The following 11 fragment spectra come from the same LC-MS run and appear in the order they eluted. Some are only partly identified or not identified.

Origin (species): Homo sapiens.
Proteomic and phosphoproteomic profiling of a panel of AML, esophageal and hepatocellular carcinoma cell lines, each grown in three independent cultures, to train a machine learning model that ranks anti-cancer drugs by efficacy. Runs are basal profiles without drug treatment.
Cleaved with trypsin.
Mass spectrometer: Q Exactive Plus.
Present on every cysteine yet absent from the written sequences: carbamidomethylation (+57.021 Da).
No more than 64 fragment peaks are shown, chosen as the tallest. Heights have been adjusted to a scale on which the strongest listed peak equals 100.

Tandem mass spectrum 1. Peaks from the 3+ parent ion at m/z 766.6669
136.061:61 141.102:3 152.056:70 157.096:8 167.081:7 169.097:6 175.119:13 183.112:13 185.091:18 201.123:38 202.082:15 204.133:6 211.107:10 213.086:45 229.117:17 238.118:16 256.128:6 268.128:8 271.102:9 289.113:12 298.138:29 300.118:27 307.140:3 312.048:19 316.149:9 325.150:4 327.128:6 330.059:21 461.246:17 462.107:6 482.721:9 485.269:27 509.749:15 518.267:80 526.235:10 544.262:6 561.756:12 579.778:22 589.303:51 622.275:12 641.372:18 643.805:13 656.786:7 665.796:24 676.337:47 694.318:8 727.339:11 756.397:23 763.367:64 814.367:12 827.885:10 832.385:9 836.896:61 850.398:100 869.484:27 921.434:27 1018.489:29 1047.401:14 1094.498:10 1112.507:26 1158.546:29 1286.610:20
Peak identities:
y(1): 175.119
y(5): 461.246
y(6): 518.267
y(7): 589.303
y(8): 676.337
y(9): 763.367
y(10): 850.398
y(11): 921.434
y(12): 1018.489
y(12)++: 509.749
b(2): 229.117
b(3): 316.149
y(10)-H2O: 832.385
y(13)-H3PO4++: 544.262
y(14)-H3PO4: 1158.546
y(14)-H3PO4++: 579.778
y(16)-H3PO4: 1286.610
y(16)-H3PO4++: 643.805
y(20)-H3PO4++: 836.896
b(2)-H2O: 211.107
b(3)-H2O: 298.138
a(2): 201.123
int(PA-CO): 141.102
int(SP-CO): 157.096
int(SP-H2O): 167.081
int(PA): 169.097
int(SP): 185.091
int(GGS): 202.082
int(PD): 213.086
int(PAS-H2O): 238.118
int(PAS): 256.128
int(SPD): 300.118
Top hit: EVSPDPSTTGAAS(+79.97)PASSSAGGSAAR (99%)
Modifications: phosphorylation on S13
Chemical formula: C88H145N28O42P
Calculated mass: 2296.9809 Da
Precursor mass error: -0.9 ppm
Species: Homo sapiens
Precursor neutral mass: 2296.979 Da
Order not shown by the fragments: E1-V2, P4-S13, G21-A24

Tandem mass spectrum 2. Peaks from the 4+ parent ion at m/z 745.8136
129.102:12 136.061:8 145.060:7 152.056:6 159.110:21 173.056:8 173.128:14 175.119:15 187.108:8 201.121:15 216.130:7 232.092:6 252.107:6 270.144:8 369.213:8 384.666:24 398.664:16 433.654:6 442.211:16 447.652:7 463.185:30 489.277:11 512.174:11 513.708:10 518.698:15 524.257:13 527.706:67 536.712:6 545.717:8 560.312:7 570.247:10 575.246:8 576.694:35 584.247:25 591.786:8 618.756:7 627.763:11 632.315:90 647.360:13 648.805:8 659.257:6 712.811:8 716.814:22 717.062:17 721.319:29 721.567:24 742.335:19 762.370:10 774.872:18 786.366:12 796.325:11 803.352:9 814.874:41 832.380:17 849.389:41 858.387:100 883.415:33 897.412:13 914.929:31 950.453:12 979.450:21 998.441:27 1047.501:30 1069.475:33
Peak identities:
y(1): 175.119
y(5): 632.315
y(7): 883.415
y(7)++: 442.211
y(8): 998.441
y(9): 1069.475
y(10)++: 591.786
y(11)++: 648.805
y(14)++: 786.366
y(15)++: 814.874
y(16)++: 858.387
y(17)++: 914.929
y(18)++: 979.450
b(2): 173.056
b(8)++: 447.652
b(9)++: 512.174
b(10)++: 576.694
y(16)-H2O++: 849.389
b(7)-H3PO4: 659.257
b(8)-H3PO4: 796.325
b(8)-H3PO4++: 398.664
b(9)-H3PO4++: 463.185
b(10)-H3PO4++: 527.706
b(11)-H3PO4++: 584.247
b(12)-H3PO4++: 627.763
a(2): 145.060
a(3): 232.092
precursor-H3PO4++++: 721.319
int(LS-CO): 173.128
int(LS): 201.121
int(HN): 252.107
precursor-H3PO4++++ isotope: 721.567
Top hit: DGSS(+79.97)KSDHEELSGSSTNLADHNPSSWR (35%) or DGS(+79.97)SKSDHEELSGSSTNLADHNPSSWR (30%) or DGSSKS(+79.97)DHEELSGSSTNLADHNPSSWR (30%)
These differ only in where the modification sits.
Species: Homo sapiens
Precursor neutral mass: 2979.225 Da

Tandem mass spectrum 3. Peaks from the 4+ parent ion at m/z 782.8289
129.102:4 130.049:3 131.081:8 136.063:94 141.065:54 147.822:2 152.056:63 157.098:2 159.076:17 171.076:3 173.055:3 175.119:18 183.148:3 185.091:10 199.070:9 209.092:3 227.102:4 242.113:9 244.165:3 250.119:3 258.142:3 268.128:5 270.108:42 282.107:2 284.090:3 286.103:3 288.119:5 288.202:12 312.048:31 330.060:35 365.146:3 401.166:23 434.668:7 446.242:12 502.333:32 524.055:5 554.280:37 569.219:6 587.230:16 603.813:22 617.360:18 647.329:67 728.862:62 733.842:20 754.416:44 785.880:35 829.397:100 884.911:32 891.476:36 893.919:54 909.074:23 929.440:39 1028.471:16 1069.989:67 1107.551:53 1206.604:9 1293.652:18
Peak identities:
y(1): 175.119
y(2): 288.202
y(4): 502.333
y(5): 617.360
y(6): 754.416
y(7): 891.476
y(7)++: 446.242
y(9): 1107.551
y(9)++: 554.280
y(10)++: 603.813
y(11): 1293.652
y(11)++: 647.329
y(12)++: 728.862
y(13)++: 785.880
y(14)++: 829.397
y(15)++: 893.919
y(16)++: 929.440
b(2): 159.076
b(3): 288.119
y(15)-H2O++: 884.911
y(18)-H3PO4++: 1028.471
b(2)-H2O: 141.065
b(3)-H2O: 270.108
a(2): 131.081
int(PS-CO): 157.098
int(DG): 173.055
int(PS): 185.091
int(EP-H2O): 209.092
int(EP): 227.102
int(SNY): 365.146
int(PSTD): 401.166
int(PSTDGE): 587.230
Top hit: GTEPSTDGETS(+79.97)EAESNYSVSEHHDTILR (65%) or GTEPS(+79.97)TDGETSEAESNYSVSEHHDTILR (15%) or GTEPST(+79.97)DGETSEAESNYSVSEHHDTILR (10%) or GTEPSTDGET(+79.97)SEAESNYSVSEHHDTILR (10%)
These differ only in where the modification sits.
Species: Homo sapiens
Precursor neutral mass: 3127.286 Da

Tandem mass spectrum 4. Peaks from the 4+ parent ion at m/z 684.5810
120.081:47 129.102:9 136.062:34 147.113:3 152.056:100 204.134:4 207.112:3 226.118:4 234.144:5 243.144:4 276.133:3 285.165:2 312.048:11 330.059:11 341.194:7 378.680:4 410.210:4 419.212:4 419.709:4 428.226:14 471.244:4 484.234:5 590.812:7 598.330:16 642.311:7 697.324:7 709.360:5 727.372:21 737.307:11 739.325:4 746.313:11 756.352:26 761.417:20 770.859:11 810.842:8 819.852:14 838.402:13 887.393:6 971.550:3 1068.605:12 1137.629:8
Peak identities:
y(1): 147.113
y(2): 234.144
y(8): 761.417
y(10): 971.550
y(11): 1068.605
b(3): 285.165
b(4): 471.244
b(6): 642.311
b(7): 756.352
b(7)++: 378.680
b(8): 887.393
y(1)-H2O: 129.102
y(12)-H3PO4: 1137.629
b(7)-NH3: 739.325
Top hit: RGAWGNNMNSGLNKS(+79.97)PPLGGAQTISK (80%) or RGAWGNNMNS(+79.97)GLNKSPPLGGAQTISK (5%)
These differ only in where the modification sits.
Species: Homo sapiens
Precursor neutral mass: 2734.295 Da

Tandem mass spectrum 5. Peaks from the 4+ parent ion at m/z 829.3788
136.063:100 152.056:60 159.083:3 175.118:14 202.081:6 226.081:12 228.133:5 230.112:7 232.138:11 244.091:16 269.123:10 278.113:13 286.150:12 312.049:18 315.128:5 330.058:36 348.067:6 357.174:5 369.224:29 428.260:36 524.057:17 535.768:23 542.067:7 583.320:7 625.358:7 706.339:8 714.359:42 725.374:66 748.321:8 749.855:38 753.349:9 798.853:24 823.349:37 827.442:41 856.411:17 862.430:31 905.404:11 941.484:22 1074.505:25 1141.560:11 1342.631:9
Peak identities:
y(1): 175.118
y(2): 232.138
y(4): 428.260
y(7): 823.349
y(13)++: 748.321
y(14)++: 798.853
y(16)++: 905.404
b(2): 286.150
b(5): 583.320
b(6): 714.359
b(7): 827.442
b(8): 941.484
b(9)++: 535.768
b(10): 1141.560
b(12): 1342.631
b(13)++: 753.349
y(7)-H3PO4: 725.374
y(8)-H3PO4: 862.430
y(14)-H3PO4++: 749.855
y(16)-H3PO4++: 856.411
b(2)-NH3: 269.123
int(SN): 202.081
int(NE-H2O): 226.081
int(IN): 228.133
int(NE): 244.091
int(NY): 278.113
int(NEA): 315.128
int(INE): 357.174
Top hit: ERPISMINEASNYNVTSDYAVHPMS(+79.97)PVGR (99%)
Modifications: phosphorylation on S25
Chemical formula: C138H217N40O49PS2
Calculated mass: 3313.4897 Da
Precursor mass error: -1.1 ppm
Species: Homo sapiens
Precursor neutral mass: 3313.486 Da
Order not shown by the fragments: E1-R2, P3-S5, S11-N12, N14-V15, S17-H22, P23-S25, P26-V27

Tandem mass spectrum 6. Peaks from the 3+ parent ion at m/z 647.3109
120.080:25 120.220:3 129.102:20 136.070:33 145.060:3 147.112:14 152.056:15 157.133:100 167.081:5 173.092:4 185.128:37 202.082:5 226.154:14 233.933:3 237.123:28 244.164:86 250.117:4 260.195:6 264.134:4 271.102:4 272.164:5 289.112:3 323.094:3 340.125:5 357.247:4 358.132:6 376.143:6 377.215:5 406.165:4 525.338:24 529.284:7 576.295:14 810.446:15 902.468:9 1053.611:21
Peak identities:
y(1): 147.112
y(2): 244.164
y(3): 357.247
y(5): 525.338
y(8): 902.468
b(2): 185.128
b(3): 272.164
y(1)-H2O: 129.102
y(2)-H2O: 226.154
a(2): 157.133
int(SG): 145.060
int(SGG): 202.082
int(SSGG): 289.112
Top hit: ALSSGGSITS(+79.97)PPLS(+79.97)PALPK (45%) or ALSSGGS(+79.97)ITSPPLS(+79.97)PALPK (15%) or ALSSGGSIT(+79.97)SPPLS(+79.97)PALPK (15%) or ALSS(+79.97)GGSITSPPLS(+79.97)PALPK (10%)
These differ only in where the modification sits.
Species: Homo sapiens
Precursor neutral mass: 1938.911 Da

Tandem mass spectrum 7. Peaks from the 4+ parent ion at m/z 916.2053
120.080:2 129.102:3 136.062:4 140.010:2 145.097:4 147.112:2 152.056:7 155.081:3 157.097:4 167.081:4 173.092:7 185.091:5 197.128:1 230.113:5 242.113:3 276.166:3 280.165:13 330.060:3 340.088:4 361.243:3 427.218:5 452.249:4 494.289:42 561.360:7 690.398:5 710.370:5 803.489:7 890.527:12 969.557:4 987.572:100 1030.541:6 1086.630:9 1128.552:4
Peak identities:
y(1): 147.112
y(3): 361.243
y(5): 561.360
y(6): 690.398
y(7): 803.489
y(8): 890.527
y(9): 987.572
y(9)++: 494.289
y(10): 1086.630
b(2): 173.092
b(3): 340.088
b(10): 1128.552
y(1)-H2O: 129.102
y(9)-H2O: 969.557
b(2)-H2O: 155.081
b(3)-H3PO4: 242.113
b(5)-H3PO4: 452.249
a(2): 145.097
int(PS-CO): 157.097
int(PS-H2O): 167.081
int(PS): 185.091
int(PV): 197.128
int(TQ): 230.113
int(PSLE): 427.218
Top hit: TAS(+79.97)PLPLRPDAPVEKS(+79.97)PEETATQVPSLESLTLK (70%) or TAS(+79.97)PLPLRPDAPVEKSPEET(+79.97)ATQVPSLESLTLK (10%) or TAS(+79.97)PLPLRPDAPVEKSPEETAT(+79.97)QVPSLESLTLK (10%)
These differ only in where the modification sits.
Species: Homo sapiens
Precursor neutral mass: 3660.792 Da

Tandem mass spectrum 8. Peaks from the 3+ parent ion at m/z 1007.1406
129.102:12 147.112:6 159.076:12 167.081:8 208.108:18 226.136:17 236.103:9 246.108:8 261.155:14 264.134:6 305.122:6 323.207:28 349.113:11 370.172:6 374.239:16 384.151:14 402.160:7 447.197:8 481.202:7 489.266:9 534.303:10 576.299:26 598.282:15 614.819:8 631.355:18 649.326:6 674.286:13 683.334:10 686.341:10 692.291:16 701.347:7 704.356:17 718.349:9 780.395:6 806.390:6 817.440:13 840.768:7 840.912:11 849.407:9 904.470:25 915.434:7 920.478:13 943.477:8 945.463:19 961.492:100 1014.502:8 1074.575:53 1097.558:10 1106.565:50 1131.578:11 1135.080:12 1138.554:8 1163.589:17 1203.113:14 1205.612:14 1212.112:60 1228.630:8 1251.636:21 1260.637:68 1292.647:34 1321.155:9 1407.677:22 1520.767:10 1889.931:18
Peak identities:
y(1): 147.112
y(2): 261.155
y(3): 374.239
y(4): 489.266
y(5): 576.299
y(6): 704.356
y(7): 817.440
y(8): 904.470
y(9): 961.492
y(10): 1074.575
y(11): 1205.612
y(12): 1292.647
y(13): 1407.677
y(14): 1520.767
y(18): 1889.931
y(18)++: 945.463
y(21)++: 1106.565
y(22)++: 1135.080
y(23)++: 1163.589
y(24)++: 1212.112
y(25)++: 1260.637
b(2): 159.076
b(3): 246.108
y(1)-H2O: 129.102
y(6)-H2O: 686.341
y(9)-H2O: 943.477
y(21)-H2O++: 1097.558
y(24)-H2O++: 1203.113
y(25)-H2O++: 1251.636
b(5)-H3PO4: 402.160
b(16)-H3PO4++: 701.347
int(PPK): 323.207
int(PGSQ): 370.172
int(PGGPPK): 534.303
int(PGSQLD): 598.282
Top hit: TGSSS(+79.97)PPGGPPKPGSQLDSMLGSLQSDLNK (70%) or TGSS(+79.97)SPPGGPPKPGSQLDSMLGSLQSDLNK (25%)
These differ only in where the modification sits.
Species: Homo sapiens
Precursor neutral mass: 3018.400 Da

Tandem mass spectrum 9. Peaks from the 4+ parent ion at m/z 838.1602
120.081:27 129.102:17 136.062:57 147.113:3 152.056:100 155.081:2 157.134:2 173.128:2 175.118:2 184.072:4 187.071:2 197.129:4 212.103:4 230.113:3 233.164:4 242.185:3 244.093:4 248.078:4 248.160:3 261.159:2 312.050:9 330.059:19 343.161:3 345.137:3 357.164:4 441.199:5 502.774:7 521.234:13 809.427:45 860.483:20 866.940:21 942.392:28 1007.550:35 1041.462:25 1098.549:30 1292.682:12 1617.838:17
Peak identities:
y(1): 147.113
y(8): 860.483
y(9): 1007.550
y(12): 1292.682
y(15): 1617.838
y(15)++: 809.427
y(16)++: 866.940
y(20)++: 1098.549
b(9): 942.392
b(10): 1041.462
b(10)++: 521.234
y(1)-H2O: 129.102
int(DA): 187.071
int(PV): 197.129
int(TQ-H2O): 212.103
int(TQ): 230.113
int(LF-CO): 233.164
int(LK): 242.185
int(QD): 244.093
int(LF): 261.159
int(DPVE): 441.199
imm. F: 120.081
Top hit: KSS(+79.97)TGSISNVLFSTQDPVEDAVFGEATNLKK (25%) or KS(+79.97)STGSISNVLFSTQDPVEDAVFGEATNLKK (20%) or KSSTGS(+79.97)ISNVLFSTQDPVEDAVFGEATNLKK (20%) or KSSTGSIS(+79.97)NVLFSTQDPVEDAVFGEATNLKK (10%)
These differ only in where the modification sits.
Precursor neutral mass: 3348.612 Da

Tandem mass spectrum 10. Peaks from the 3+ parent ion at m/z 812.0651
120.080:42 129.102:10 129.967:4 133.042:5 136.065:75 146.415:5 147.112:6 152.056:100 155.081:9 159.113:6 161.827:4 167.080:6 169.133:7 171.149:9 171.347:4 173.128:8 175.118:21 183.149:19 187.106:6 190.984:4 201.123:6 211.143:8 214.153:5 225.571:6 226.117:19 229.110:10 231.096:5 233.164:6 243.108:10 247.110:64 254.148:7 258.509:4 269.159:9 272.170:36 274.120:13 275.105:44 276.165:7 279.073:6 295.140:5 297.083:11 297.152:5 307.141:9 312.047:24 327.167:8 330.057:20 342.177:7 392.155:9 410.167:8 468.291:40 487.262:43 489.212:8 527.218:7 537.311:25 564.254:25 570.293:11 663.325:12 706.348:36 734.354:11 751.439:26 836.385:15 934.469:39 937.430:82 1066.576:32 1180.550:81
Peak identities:
y(1): 175.118
y(2): 272.170
y(4): 468.291
b(2): 155.081
b(3): 226.117
b(4): 297.152
y(5)-H3PO4: 537.311
y(5)-H3PO4++: 269.159
y(7)-H3PO4: 751.439
y(10)-H3PO4: 1066.576
imm. C(cam): 133.042
Top hit: GPAAAAAGYGCPLLSDLTLS(+79.97)PVPR (85%)
Modifications: phosphorylation on S20
Chemical formula: C104H169N28O35PS
Calculated mass: 2433.1763 Da
Precursor mass error: -1.2 ppm
Species: Homo sapiens
Precursor neutral mass: 2433.173 Da
Order not shown by the fragments: G1-P2, A5-S20, P21-V22

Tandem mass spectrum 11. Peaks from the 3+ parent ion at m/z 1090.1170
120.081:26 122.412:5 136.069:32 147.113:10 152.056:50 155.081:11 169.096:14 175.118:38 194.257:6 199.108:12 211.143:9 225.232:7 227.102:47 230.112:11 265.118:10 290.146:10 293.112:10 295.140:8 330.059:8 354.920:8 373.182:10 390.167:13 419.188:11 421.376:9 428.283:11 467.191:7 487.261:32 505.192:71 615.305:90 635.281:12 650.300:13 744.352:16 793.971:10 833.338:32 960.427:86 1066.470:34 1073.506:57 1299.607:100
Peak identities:
y(1): 175.118
y(2): 290.146
y(3): 419.188
y(5): 615.305
y(6): 744.352
y(8): 960.427
y(9): 1073.506
y(11): 1299.607
y(11)++: 650.300
b(2): 293.112
y(19)-H3PO4++: 1066.470
a(2): 265.118
int(PA): 169.096
int(EP-CO): 199.108
int(IP): 211.143
int(EP): 227.102
int(PEY): 390.167
int(FGFD): 467.191
int(PEYD): 505.192
int(PAFGFD): 635.281
imm. F: 120.081
Top hit: YEEPEYDIPAFGFDS(+79.97)EPELSEEPVEDR (80%) or YEEPEY(+79.97)DIPAFGFDSEPELSEEPVEDR (10%)
These differ only in where the modification sits.
Species: Homo sapiens
Precursor neutral mass: 3267.329 Da